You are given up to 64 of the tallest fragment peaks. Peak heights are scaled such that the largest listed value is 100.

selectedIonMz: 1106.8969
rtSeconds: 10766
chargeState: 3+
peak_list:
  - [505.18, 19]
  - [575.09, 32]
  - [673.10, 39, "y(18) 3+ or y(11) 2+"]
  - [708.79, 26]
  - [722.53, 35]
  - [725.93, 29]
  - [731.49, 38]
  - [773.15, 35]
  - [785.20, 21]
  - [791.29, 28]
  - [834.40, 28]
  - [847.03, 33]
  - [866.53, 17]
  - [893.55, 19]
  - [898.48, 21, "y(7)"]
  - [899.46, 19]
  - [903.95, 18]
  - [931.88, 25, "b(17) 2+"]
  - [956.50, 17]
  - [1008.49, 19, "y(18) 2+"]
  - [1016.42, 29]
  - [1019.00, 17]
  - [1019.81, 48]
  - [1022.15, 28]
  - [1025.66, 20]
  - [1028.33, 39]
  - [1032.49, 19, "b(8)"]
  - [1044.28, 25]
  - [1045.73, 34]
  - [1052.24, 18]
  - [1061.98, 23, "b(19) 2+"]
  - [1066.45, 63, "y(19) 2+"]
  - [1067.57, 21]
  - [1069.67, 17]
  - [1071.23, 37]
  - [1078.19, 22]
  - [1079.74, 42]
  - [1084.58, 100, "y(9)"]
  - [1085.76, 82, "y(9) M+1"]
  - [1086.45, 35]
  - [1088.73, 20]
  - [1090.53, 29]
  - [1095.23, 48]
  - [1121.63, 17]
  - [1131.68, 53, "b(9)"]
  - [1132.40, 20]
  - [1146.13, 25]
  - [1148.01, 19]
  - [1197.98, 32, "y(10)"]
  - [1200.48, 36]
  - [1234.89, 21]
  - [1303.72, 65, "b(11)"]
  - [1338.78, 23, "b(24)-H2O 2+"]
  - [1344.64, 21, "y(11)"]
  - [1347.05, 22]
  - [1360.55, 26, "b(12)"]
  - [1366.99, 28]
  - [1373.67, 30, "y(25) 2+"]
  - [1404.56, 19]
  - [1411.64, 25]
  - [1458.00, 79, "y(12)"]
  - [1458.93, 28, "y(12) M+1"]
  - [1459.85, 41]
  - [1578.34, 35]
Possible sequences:
1) [+229.1629]-TATAVDDEVGDGTSSIILFIGELC[+57.0215]HIAER (0.99)
Modified residues: a TMT 6/10/11-plex tag on the N-terminus and carbamidomethylation on C24; Formula: C140[13C]4H233N36[15N]O50S; Calculated mass: 3317.6652 Da; Precursor error: +1.1 ppm; Backbone bonds with an ion: 11 of 28; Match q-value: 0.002; Protein: T-complex protein 1 subunit zeta 2 (PAPYR_10494, A0ABQ8U8P9)

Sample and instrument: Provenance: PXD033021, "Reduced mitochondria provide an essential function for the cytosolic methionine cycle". The sample is from Paratrimastix pyriformis. Experimental condition: material: cells; tmt channels: differential centrifugation subcellular fractions (LOPIT). The sample was digested using trypsin. The fragmentation method was CID, and the measurements were made on Orbitrap Fusion. Fragment m/z values are accurate only to about 0.5.